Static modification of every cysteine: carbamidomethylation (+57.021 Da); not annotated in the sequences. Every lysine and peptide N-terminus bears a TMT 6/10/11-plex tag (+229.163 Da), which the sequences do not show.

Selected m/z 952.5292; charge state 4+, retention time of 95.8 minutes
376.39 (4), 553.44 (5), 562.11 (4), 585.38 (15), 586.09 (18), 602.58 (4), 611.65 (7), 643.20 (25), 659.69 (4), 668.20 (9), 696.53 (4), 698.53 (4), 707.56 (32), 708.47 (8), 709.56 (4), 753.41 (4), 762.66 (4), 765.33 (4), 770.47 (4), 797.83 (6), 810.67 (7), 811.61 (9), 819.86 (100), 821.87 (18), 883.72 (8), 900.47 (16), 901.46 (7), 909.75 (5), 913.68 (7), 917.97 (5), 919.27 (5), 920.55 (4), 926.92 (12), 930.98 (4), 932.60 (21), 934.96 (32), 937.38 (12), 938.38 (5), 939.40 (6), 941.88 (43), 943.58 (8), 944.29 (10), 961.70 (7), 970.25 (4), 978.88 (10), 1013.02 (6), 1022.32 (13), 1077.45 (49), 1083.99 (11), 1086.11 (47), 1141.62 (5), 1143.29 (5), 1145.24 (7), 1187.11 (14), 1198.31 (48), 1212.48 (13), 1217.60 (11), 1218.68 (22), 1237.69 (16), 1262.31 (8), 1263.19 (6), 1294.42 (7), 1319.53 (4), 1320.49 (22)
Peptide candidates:
* RRPTPATLVLTSDQSSPEIDEDRIPNSLLK (confidence 0.99)
PTMs: only the fixed ones; Calculated monoisotopic mass: 3806.0944 Da; Mass error: -1.7 ppm; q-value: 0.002; Organism: Mus musculus; Stretches of unproven order: R1-L10, T11-S12, P17-E18, I19-D20, D22-I24, P25-S27
Fragment annotation:
819.86: b13++
707.56: y10++
934.96: y14++
643.20: y9++
821.87: y12++
900.47: y6+
585.38: y3-NH3+ or y8++
926.92: b15++
1083.99: b18++
668.20: b10++
1262.31: b21++
883.72: b14++
901.46: y6+ 13C
1143.29: y18++
602.58: y3+
376.39: y1+

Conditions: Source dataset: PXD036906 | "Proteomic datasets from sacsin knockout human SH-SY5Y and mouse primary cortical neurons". Sample from Mus musculus. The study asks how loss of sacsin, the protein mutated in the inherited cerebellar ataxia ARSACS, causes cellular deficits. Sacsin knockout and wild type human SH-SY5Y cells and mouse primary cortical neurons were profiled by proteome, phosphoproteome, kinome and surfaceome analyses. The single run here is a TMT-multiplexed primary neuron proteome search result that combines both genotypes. The digesting enzyme was trypsin. Peptide fragmentation: CID. Low-resolution MS/MS; allow 0.5 m/z on fragment masses.